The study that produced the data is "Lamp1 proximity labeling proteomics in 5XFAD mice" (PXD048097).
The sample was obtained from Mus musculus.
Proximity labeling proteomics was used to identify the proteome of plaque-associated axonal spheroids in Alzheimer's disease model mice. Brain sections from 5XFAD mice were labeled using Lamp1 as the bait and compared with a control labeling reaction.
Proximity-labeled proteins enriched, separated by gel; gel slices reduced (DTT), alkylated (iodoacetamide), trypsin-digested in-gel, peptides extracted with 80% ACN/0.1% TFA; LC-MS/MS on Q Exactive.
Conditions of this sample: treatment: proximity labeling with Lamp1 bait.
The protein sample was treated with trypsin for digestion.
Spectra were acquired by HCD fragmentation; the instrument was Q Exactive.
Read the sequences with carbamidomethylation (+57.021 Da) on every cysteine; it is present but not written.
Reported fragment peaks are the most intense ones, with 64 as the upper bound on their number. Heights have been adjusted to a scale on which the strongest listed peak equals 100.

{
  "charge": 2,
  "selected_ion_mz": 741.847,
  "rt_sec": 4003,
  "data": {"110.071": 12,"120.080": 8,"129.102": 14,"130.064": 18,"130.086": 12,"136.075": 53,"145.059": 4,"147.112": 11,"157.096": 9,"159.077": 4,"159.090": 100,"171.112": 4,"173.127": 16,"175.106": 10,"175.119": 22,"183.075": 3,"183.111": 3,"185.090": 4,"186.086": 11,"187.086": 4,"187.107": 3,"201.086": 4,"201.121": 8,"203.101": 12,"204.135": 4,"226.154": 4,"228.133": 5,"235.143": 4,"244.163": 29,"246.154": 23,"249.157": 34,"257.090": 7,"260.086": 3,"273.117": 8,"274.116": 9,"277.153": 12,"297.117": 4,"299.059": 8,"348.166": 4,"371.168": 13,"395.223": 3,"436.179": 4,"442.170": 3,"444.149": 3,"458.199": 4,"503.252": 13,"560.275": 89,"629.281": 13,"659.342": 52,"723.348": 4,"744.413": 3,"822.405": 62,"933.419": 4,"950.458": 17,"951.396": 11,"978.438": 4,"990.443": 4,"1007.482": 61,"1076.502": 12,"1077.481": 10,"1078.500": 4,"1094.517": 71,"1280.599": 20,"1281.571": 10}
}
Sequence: TTWSGQYVGGAEAR, very high
Modifications: none; Elemental formula: C64H95N19O22; Theoretical neutral mass: 1481.6899 Da; Share of listed intensity explained: 71%; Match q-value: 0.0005; Taxon: Streptomyces avidinii
Interpreted peaks: imm(W) = 159.090; y6 = 560.275; y11 = 1094.517; y8 = 822.405; y10 = 1007.482; imm(Y) = 136.075; y7 = 659.342; y2 = 246.154; y1 = 175.119; y12 = 1280.599; y9 = 950.458; int VG-CO = 129.102; b3-H2O = 371.168; y5 = 503.252; b2 = 203.101; y11-H2O = 1076.502; int GQ = 186.086; y11-NH3 = 1077.481; a2 = 175.106; int WS = 274.116; int VG = 157.096; int SGQ = 273.117; int SGQY = 436.179; int SG = 145.059; b4-H2O = 458.199; int AE = 201.086; b2-H2O = 185.090; int AE-H2O = 183.075